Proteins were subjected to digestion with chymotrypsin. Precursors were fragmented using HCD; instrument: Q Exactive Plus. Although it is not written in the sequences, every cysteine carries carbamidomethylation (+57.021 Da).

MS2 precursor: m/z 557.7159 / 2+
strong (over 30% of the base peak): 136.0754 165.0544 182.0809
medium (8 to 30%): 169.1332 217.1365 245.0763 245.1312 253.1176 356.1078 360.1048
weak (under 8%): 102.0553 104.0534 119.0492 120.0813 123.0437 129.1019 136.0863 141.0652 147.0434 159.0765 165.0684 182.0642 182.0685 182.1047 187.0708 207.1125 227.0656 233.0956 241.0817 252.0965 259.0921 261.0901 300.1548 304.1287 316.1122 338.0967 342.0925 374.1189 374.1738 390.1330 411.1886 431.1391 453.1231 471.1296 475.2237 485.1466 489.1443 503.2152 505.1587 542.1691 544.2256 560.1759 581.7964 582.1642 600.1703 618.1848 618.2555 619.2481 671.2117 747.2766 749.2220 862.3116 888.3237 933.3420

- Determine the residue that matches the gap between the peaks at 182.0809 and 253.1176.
  The gap amounts to 71.0367; the matching residue is alanine (A) at residue mass 71.0371.

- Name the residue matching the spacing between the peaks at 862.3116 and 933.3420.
  The residue mass of alanine (A) is 71.0371, which matches the gap of 71.0304.

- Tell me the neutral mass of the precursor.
  1113.417 Da, calculated as (m/z − 1.00728) × 2.

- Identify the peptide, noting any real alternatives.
  LMEEDEDAY - 99%

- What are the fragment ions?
  182.0809 [y1] | 253.1176 [y2] | 245.1312 [b2] | 374.1738 [b3] | 503.2152 [b4] | 862.3116 [b7] | 933.3420 [b8] | 217.1365 [a2] | 475.2237 [a4] | 159.0765 [internal DA-CO] | 187.0708 [internal DA] | 227.0656 [internal ED-H2O] | 233.0956 [internal ME-CO] | 241.0817 [internal EE-H2O] | 245.0763 [internal ED] | 259.0921 [internal EE] | 261.0901 [internal ME] | 316.1122 [internal EDA] | 342.0925 [internal DED-H2O] | 356.1078 [internal EED-H2O] | 360.1048 [internal DED] | 374.1189 [internal EED] | 390.1330 [internal MEE] | 431.1391 [internal DEDA] | 489.1443 [internal EDED] | 505.1587 [internal MEED] | 102.0553 [immonium E] | 104.0534 [immonium M] | 136.0754 [immonium Y]